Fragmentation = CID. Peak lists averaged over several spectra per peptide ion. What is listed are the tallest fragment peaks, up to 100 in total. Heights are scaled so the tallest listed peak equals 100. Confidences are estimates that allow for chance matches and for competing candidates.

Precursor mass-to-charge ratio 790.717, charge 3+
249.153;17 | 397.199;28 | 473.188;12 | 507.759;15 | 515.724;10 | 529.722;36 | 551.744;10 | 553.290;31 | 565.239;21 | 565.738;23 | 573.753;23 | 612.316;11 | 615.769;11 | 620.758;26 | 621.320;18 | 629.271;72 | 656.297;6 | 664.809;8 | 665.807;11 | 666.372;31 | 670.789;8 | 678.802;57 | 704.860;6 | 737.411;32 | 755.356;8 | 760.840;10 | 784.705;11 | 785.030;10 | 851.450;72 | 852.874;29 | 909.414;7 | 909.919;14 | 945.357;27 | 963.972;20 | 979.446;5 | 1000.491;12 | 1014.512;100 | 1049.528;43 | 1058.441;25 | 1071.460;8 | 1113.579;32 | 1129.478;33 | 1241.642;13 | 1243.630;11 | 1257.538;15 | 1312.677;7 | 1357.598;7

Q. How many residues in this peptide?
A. It has 20 residues.

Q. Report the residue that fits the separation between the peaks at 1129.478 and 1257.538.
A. Peak-to-peak difference 128.060; matches glutamine (Q), residue mass 128.059.

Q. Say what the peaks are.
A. y(3) at 397.199 | b(7)++ at 473.188 | y(9)++ at 507.759 | b(8)++ at 529.722 | y(5) at 553.290 | b(9)++ at 565.239 | b(9)++ 13C at 565.738 | y(11)-H2O++ at 612.316 | b(10)-NH3++ at 620.758 | y(11)++ at 621.320 | b(10)++ at 629.271 | y(6) at 666.372 | b(11)++ at 678.802 | y(13)-NH3++ at 704.860 | y(7) at 737.411 | precursor-H2O+++ at 784.705 | precursor-NH3+++ at 785.030 | y(8) at 851.450 | b(14)++ at 852.874 | b(15)++ at 909.414 | b(15)++ 13C at 909.919 | b(7) at 945.357 | y(9) at 1014.512 | b(8) at 1058.441 | y(10) at 1113.579 | b(9) at 1129.478 | y(11) at 1241.642 | b(10) at 1257.538 | y(12) at 1312.677

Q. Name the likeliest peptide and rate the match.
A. {"WDRDEQDLAQVYNALGVSYK": "99%"}

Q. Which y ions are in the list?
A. y3, y5, y6, y7, y8, y9, y10, y11 and y12.

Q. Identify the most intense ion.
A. For m/z 1014.512, the assignment is y(9): the last 9 residues (YNALGVSYK), charge 1+.